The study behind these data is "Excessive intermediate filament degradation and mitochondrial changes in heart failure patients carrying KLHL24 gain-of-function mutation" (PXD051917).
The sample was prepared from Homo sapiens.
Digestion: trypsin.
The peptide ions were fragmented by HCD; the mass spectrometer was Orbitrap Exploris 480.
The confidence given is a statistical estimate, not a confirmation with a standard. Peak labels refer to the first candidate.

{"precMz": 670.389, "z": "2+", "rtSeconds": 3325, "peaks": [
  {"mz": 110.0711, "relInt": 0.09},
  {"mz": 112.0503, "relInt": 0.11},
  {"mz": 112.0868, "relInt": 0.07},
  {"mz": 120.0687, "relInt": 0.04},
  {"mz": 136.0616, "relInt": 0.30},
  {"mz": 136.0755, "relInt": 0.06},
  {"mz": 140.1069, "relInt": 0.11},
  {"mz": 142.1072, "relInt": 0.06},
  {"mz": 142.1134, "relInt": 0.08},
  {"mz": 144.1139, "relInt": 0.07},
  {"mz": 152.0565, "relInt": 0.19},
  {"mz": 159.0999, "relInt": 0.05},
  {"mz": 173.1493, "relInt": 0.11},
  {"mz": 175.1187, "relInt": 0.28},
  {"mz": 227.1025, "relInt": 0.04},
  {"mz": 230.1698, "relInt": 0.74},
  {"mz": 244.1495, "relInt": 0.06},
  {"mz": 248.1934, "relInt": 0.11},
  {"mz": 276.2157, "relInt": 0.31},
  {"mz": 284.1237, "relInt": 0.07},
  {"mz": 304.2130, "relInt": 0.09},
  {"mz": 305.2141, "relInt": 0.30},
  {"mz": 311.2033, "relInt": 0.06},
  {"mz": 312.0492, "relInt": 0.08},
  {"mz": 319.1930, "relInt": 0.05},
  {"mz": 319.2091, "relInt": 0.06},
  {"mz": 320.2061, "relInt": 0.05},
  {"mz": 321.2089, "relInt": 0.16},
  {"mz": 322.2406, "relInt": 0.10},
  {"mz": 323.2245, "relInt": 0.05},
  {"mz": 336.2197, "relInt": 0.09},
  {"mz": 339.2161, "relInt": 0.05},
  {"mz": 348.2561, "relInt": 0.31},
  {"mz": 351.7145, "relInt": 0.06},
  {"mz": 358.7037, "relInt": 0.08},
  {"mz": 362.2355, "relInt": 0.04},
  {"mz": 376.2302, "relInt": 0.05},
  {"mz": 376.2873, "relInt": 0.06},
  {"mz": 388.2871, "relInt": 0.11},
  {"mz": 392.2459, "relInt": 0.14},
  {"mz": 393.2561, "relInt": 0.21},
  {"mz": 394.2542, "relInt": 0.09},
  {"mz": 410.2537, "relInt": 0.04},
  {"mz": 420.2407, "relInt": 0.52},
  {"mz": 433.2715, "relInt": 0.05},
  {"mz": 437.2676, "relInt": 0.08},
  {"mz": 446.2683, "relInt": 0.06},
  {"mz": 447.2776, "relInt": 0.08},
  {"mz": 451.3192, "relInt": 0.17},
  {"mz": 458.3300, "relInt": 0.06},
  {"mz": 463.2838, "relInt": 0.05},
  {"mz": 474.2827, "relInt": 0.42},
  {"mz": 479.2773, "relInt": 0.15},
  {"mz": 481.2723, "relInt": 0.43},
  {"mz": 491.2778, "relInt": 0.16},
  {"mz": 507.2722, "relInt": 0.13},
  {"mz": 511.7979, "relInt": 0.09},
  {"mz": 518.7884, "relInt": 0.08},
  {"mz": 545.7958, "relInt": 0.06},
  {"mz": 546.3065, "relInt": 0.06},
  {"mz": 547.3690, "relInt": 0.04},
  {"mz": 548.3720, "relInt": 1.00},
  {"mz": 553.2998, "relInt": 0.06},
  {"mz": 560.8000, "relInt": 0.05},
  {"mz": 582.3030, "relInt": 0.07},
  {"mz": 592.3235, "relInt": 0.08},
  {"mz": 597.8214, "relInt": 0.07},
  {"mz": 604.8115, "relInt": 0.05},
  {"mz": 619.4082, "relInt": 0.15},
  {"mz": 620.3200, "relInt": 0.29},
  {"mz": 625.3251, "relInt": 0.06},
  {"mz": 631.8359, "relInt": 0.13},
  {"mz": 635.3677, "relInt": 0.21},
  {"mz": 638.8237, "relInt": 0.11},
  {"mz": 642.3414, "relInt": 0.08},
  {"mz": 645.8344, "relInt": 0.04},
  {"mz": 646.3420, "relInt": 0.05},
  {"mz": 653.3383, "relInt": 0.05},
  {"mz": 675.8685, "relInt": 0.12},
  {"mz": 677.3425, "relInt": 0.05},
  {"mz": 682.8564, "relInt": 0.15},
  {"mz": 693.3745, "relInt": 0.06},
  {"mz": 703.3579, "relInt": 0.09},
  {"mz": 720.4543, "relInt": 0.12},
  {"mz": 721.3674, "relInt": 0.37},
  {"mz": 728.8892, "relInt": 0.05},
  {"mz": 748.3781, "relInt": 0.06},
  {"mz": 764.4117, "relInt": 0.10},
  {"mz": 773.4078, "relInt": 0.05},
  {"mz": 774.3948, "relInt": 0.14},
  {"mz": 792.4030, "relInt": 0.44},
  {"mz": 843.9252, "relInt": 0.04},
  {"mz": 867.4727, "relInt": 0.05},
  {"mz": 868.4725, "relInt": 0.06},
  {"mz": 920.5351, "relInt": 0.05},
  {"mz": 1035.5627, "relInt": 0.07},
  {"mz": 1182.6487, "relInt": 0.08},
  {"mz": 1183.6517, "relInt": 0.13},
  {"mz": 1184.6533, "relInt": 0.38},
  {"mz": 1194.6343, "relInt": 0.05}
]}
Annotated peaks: y1 (451.3192), y2 (548.3720), y3 (619.4082), y4 (720.4543), y6 (920.5351), b1 (420.2407), b2 (491.2778), b3 (620.3200), b4 (721.3674), b5 (792.4030), b4-H2O (703.3579), b5-H2O (774.3948), a1 (392.2459), a2 (463.2838), a3 (592.3235), a4 (693.3745), a5 (764.4117), whole tag (305.2141)
Interpretation: [TMTpro]-DAETAPK[TMTpro] 0.99
Modified residues: a TMTpro tag on the N-terminus and a TMTpro tag on K7 | Calculated mass: 1338.7640 Da | Intensity explained: 32% | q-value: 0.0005 | Protein match: Extracellular matrix organizing protein FRAS1 (FRAS1, Q86XX4) | Protein positions: 1622-1628 | Taxon: Homo sapiens | Observed mass: 1338.763 Da | Order taken from the database: none